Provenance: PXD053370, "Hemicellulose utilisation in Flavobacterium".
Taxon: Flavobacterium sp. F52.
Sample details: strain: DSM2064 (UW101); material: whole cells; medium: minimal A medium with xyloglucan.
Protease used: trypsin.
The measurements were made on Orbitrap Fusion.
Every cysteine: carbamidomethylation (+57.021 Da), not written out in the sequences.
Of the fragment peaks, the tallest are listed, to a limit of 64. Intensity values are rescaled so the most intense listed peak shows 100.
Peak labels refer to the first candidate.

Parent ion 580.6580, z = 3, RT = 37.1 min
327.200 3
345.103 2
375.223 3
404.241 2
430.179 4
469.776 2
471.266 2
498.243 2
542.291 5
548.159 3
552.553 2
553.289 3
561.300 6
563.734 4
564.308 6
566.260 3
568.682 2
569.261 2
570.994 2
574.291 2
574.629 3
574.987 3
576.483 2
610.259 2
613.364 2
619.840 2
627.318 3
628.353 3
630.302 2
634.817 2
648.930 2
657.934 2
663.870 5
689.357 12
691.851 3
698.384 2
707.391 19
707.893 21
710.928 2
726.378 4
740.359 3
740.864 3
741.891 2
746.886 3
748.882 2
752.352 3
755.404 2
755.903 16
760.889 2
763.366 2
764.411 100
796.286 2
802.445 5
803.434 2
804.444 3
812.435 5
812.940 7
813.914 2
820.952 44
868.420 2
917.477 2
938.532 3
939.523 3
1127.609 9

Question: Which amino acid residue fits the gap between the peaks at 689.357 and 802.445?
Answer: The interval measures 113.088 and matches leucine or isoleucine (L/I), residue mass 113.084.

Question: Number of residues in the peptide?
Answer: The peptide has 15 residues.

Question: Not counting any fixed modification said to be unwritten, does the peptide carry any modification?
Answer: No modification to report.

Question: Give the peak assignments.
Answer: 375.223 y3+ +DLK | 561.300 y4+ +W | 689.357 y5+ +Q | 802.445 y6+ +L | 917.477 y7+ +D | 1127.609 y9+ +PL | 564.308 y9++ | 628.353 y10++ +K | 663.870 y11++ +A | 707.391 y12++ +S | 764.411 y13++ +N | 820.952 y14++ +L | 327.200 b3+ +VLN | 613.364 b6+ +SAK | 938.532 b9+ +PLD | 469.776 b9++ | 619.840 y10-NH3++ | 698.384 y12-H2O++ | 755.404 y13-H2O++ | 755.903 y13-NH3++ | 812.435 y14-NH3++ | 574.987 precursor-NH3+++ | 707.893 y12++ iso1 | 812.940 y14-NH3++ iso1

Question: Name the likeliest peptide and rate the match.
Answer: VLNSAKPLDLQWDLK (prob. 0.99)

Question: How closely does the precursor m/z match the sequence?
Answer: The calculated m/z is 580.6612, so the error is -5.5 ppm.

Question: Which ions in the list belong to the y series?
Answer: y3, y4, y5, y6, y7, y9, y10, y11, y12, y13 and y14.

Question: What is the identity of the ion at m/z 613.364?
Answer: m/z 613.364 represents b6+, namely the first 6 residues (VLNSAK), charge 1+.

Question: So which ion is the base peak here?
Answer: mz=764.411; ion=y13++; description=the last 13 residues (NSAKPLDLQWDLK), charge 2+